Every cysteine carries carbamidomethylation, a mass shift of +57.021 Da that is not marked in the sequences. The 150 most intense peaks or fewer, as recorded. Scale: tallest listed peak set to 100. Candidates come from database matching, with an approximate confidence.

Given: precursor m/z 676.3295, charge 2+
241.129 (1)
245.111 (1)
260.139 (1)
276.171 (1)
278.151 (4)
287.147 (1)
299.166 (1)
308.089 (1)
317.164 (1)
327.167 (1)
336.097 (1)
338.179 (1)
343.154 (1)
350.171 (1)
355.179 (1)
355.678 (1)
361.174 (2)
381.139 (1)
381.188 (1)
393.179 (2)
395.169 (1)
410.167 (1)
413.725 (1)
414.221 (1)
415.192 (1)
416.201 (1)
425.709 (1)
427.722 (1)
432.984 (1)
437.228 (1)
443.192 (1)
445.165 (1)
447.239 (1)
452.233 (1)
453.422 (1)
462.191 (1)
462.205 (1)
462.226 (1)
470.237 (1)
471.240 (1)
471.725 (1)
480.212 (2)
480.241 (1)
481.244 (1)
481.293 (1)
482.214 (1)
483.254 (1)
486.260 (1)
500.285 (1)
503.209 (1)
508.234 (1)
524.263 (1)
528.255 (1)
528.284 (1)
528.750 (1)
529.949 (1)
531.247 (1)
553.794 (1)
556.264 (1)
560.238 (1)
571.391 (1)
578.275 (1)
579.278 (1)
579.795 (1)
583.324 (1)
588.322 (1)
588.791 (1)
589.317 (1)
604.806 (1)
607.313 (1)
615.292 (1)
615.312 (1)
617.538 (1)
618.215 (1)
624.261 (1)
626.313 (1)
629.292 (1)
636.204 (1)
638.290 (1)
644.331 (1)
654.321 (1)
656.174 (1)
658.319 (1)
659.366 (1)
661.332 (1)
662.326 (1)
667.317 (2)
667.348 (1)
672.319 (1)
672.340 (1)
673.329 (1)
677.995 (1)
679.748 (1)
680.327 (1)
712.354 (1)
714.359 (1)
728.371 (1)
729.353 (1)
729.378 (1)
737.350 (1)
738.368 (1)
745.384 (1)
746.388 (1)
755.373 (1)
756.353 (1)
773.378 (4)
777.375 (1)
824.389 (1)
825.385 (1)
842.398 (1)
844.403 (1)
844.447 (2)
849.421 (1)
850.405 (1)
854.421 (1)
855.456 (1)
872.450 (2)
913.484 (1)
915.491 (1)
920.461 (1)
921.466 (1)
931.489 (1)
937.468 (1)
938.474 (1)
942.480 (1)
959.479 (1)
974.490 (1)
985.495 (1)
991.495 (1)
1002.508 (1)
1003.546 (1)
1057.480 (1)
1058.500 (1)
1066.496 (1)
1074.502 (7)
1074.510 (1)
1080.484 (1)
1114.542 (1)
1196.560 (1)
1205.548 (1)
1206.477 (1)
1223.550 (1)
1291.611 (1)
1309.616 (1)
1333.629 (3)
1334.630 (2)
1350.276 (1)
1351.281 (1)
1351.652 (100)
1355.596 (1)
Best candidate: REELSGTVSDMK
Chance of being right: 90%
Not ruled out: none found
PTMs: none
Chemical formula: C54H94N16O22S
Error: -0.4 ppm
Matched intensity: 81%
Bonds covered: 10 of 11
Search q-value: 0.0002
Source protein: DNA-directed RNA polymerase subunit beta' (rpoC, Q9AAU1)
Organism: Caulobacter vibrioides
Neutral mass: 1350.644 Da
Stretches of unproven order: R1-E2
Peak annotations: y2 278.151 | y3 393.179 | b3 415.192 | b8-18^2+ 427.722 | y4-18 462.205 | b9-17^2+ 471.725 | y4 480.212 | b9^2+ 480.241 | a4 500.285 | b4 528.284 | b10-18^2+ 528.750 | y5 579.278 | b5 615.312 | a6 644.331 | b6-18 654.321 | y6-18 662.326 | precursor-18^2+ 667.317 | b6 672.340 | y6 680.327 | y7 737.350 | a7 745.384 | a7 iso1 746.388 | b7-18 755.373 | b7-17 756.353 | b7 773.378 | y8 824.389 | y8 iso1 825.385 | a8 844.447 | b8-18 854.421 | b8 872.450 | a9 931.489 | y9 937.468 | y9 iso1 938.474 | b9 959.479 | b10-17 1057.480 | y10 1066.496 | b10 1074.502 | b11 1205.548 | precursor 1351.652

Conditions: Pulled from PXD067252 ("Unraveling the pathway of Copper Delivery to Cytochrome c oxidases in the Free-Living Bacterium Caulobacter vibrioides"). The analysed material came from Caulobacter vibrioides NA1000. The sample: strain: NA1000; material: whole cells. The protease used was trypsin. Analysis was carried out on timsTOF Pro.